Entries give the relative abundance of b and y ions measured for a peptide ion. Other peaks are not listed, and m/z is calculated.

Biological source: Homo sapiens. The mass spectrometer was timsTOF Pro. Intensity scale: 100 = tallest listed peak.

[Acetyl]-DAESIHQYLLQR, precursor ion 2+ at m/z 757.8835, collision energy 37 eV
-----
{303.178, 39} "y2"
{358.124, 66} "b3"
{416.262, 57} "y3"
{445.157, 46} "b4"
{529.346, 66} "y4"
{558.241, 41} "b5"
{692.409, 82} "y5"
{695.299, 29} "b6"
{820.468, 73} "y6"
{823.358, 10} "b7"
{957.526, 100} "y7"
{986.421, 31} "b8"
{1070.611, 36} "y8"
{1099.505, 31} "b9"
{1157.643, 45} "y9"
-----

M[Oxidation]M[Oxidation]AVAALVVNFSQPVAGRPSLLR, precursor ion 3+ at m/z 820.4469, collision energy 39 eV
-----
{295.078, 49} "b2"
{366.115, 42} "b3"
{399.751, 33} "y7²⁺"
{465.184, 100} "b4"
{533.330, 26} "y10²⁺"
{536.221, 40} "b5"
{585.372, 20} "y5"
{597.359, 36} "y11²⁺"
{607.258, 47} "b6"
{640.875, 18} "y12²⁺"
{714.410, 36} "y13²⁺"
{720.342, 30} "b7"
{771.431, 18} "y14²⁺"
{819.410, 19} "b8"
{820.965, 19} "y15²⁺"
{870.499, 40} "y16²⁺"
{927.041, 49} "y17²⁺"
{962.560, 44} "y18²⁺"
{998.079, 57} "y19²⁺"
{1047.613, 30} "y20²⁺"
{1065.653, 17} "y10"
{1083.131, 27} "y21²⁺"
{1086.569, 4} "b21²⁺"
{1179.590, 21} "b11"
{1193.711, 11} "y11"
{1280.743, 4} "y12"
{1427.812, 25} "y13"
-----

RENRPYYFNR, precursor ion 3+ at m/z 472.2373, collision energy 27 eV
-----
{286.151, 60} "b2"
{400.194, 53} "b3"
{430.208, 91} "y6²⁺"
{436.230, 72} "y3"
{490.241, 96} "b7²⁺"
{556.295, 15} "b4"
{563.775, 100} "b8²⁺"
{565.281, 46} "y8²⁺"
{599.294, 26} "y4"
{620.797, 45} "b9²⁺"
{629.802, 76} "y9²⁺"
{653.348, 51} "b5"
{762.357, 96} "y5"
{859.410, 13} "y6"
-----

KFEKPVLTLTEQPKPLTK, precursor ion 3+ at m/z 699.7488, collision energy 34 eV
-----
{248.160, 51} "y2"
{276.171, 45} "b2"
{342.226, 60} "y6²⁺"
{361.245, 15} "y3"
{405.213, 34} "b3"
{406.255, 52} "y7²⁺"
{421.760, 40} "b7²⁺"
{458.297, 49} "y4"
{472.284, 48} "b8²⁺"
{521.301, 97} "y9²⁺"
{528.826, 35} "b9²⁺"
{533.308, 96} "b4"
{577.843, 39} "y10²⁺"
{579.350, 37} "b10²⁺"
{586.392, 19} "y5"
{628.366, 46} "y11²⁺"
{630.361, 33} "b5"
{643.871, 48} "b11²⁺"
{683.445, 100} "y6"
{684.909, 31} "y12²⁺"
{707.901, 58} "b12²⁺"
{729.429, 14} "b6"
{782.969, 57} "y14²⁺"
{811.504, 33} "y7"
{842.513, 17} "b7"
{847.017, 56} "y15²⁺"
{911.538, 28} "y16²⁺"
{925.543, 28} "b16²⁺"
{940.546, 51} "y8"
{943.561, 30} "b8"
{976.067, 29} "b17²⁺"
{985.072, 38} "y17²⁺"
{1041.594, 28} "y9"
{1056.645, 6} "b9"
{1154.678, 17} "y10"
{1157.693, 19} "b10"
{1255.726, 15} "y11"
{1286.735, 24} "b11"
-----

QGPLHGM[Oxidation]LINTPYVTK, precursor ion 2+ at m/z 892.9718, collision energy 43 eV
-----
{248.160, 23} "y2"
{347.229, 58} "y3"
{533.283, 54} "b5"
{590.305, 73} "b6"
{607.345, 44} "y5"
{708.393, 100} "y6"
{737.340, 47} "b7"
{822.436, 10} "y7"
{850.424, 58} "b8"
{1048.604, 11} "y9"
{1178.599, 68} "b11"
-----

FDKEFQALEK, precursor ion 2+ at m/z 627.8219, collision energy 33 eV
-----
{276.155, 19} "y2"
{389.239, 66} "y3"
{391.198, 10} "b3"
{460.277, 69} "y4"
{520.240, 20} "b4"
{588.335, 45} "y5"
{667.309, 55} "b5"
{735.404, 100} "y6"
{795.367, 31} "b6"
{864.446, 70} "y7"
{866.404, 83} "b7"
{979.488, 44} "b8"
{992.541, 13} "y8"
{1107.568, 18} "y9"
-----

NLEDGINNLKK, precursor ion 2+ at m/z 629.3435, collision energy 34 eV
-----
{228.134, 72} "b2"
{275.208, 34} "y2"
{357.177, 31} "b3"
{388.292, 28} "y3"
{472.204, 31} "b4"
{502.335, 68} "y4"
{529.225, 100} "b5"
{616.378, 46} "y5"
{729.462, 19} "y6"
{756.352, 9} "b7"
{786.483, 67} "y7"
{870.395, 16} "b8"
{901.510, 67} "y8"
{983.479, 39} "b9"
{1030.553, 37} "y9"
{1111.574, 36} "b10"
{1143.637, 8} "y10"
-----

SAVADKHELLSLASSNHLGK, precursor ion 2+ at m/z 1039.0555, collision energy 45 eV
-----
{258.145, 95} "b3"
{317.218, 57} "y3"
{444.209, 100} "b5"
{454.277, 54} "y4"
{572.304, 14} "b6"
{655.352, 89} "y6"
{709.363, 84} "b7"
{742.384, 34} "y7"
{813.421, 45} "y8"
{838.405, 14} "b8"
{926.505, 96} "y9"
{951.489, 58} "b9"
{1013.537, 70} "y10"
{1064.573, 62} "b10"
{1126.621, 74} "y11"
{1151.605, 63} "b11"
{1239.706, 38} "y12"
{1505.807, 30} "y14"
-----

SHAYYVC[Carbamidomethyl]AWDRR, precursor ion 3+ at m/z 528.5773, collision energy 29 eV
-----
{225.098, 41} "b2"
{296.135, 23} "b3"
{331.220, 26} "y2"
{481.735, 33} "y7²⁺"
{563.267, 50} "y8²⁺"
{632.326, 18} "y4"
{644.798, 69} "y9²⁺"
{680.317, 100} "y10²⁺"
{748.846, 21} "y11²⁺"
{863.394, 11} "y6"
-----

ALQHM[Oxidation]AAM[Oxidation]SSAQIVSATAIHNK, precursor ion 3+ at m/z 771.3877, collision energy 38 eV
-----
{261.156, 44} "y2"
{398.215, 56} "y3"
{443.699, 56} "b8²⁺"
{470.764, 95} "y9²⁺"
{511.299, 44} "y4"
{527.306, 45} "y10²⁺"
{566.250, 57} "b11²⁺"
{582.336, 47} "y5"
{597.281, 40} "b5"
{630.279, 65} "b12²⁺"
{668.318, 60} "b6"
{683.383, 78} "y6"
{686.821, 33} "b13²⁺"
{739.356, 72} "b7"
{754.421, 66} "y7"
{841.453, 64} "y8"
{886.391, 37} "b8"
{931.959, 65} "y18²⁺"
{940.521, 100} "y9"
{973.423, 54} "b9"
{1053.605, 9} "y10"
{1060.455, 19} "b10"
{1131.492, 19} "b11"
{1252.701, 19} "y12"
{1259.551, 44} "b12"
-----

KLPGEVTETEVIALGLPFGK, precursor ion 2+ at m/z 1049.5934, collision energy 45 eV
-----
{204.134, 55} "y2"
{396.261, 36} "b4"
{448.255, 100} "y4"
{525.303, 22} "b5"
{561.340, 67} "y5"
{618.361, 49} "y6"
{624.372, 39} "b6"
{731.445, 35} "y7"
{802.482, 20} "y8"
{854.462, 25} "b8"
{915.566, 39} "y9"
{1014.635, 32} "y10"
{1183.620, 20} "b11"
{1474.815, 27} "y14"
-----